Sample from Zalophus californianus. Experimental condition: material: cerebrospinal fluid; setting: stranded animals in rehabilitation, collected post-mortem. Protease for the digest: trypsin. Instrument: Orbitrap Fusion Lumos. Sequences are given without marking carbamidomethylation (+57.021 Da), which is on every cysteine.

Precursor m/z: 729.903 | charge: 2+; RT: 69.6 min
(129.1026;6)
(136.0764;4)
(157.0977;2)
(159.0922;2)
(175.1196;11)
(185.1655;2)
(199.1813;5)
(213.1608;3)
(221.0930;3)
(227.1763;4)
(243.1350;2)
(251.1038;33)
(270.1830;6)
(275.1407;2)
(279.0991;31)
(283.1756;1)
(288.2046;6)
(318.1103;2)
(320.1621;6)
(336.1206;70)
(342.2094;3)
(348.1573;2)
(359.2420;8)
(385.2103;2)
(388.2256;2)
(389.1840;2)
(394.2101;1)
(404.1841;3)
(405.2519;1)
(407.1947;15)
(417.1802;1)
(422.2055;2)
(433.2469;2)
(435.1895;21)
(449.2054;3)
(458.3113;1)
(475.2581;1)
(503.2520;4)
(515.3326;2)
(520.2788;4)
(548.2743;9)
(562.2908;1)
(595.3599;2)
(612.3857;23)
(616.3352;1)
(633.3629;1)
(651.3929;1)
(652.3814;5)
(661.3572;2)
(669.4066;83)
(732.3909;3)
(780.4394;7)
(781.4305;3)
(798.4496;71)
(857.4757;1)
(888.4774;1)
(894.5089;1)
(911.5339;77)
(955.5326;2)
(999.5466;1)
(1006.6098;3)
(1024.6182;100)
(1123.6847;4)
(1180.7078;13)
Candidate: DYGVLLEGPGVALR (confidence 99%)
Backbone bonds with an ion: 12 of 13
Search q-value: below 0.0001
Source protein: Thioredoxin-dependent peroxide reductase, mitochondrial (PRDX3, A0A6J2DF45)
Measured neutral mass: 1457.791 Da
Annotation: y1 175.1196 | y2 288.2046 | y3 359.2420 | y4 458.3113 | y5 515.3326 | y6 612.3857 | y7 669.4066 | y8 798.4496 | y9 911.5339 | y10 1024.6182 | y11 1123.6847 | y12 1180.7078 | b2 279.0991 | b3 336.1206 | b4 435.1895 | b5 548.2743 | b6 661.3572 | y6-17 595.3599 | y7-17 652.3814 | y8-18 780.4394 | y8-17 781.4305 | y9-17 894.5089 | y10-18 1006.6098 | b3-18 318.1103 | b4-18 417.1802 | a2 251.1038 | a4 407.1947 | a5 520.2788 | a6 633.3629 | internal-GV-28 129.1026 | internal-GV 157.0977 | internal-VL-28 185.1655 | internal-LL-28 199.1813 | internal-VL 213.1608 | internal-YG 221.0930 | internal-LL 227.1763 | internal-LE 243.1350 | internal-GVL 270.1830 | internal-YGV 320.1621 | internal-YGVL 433.2469 | imm Y 136.0764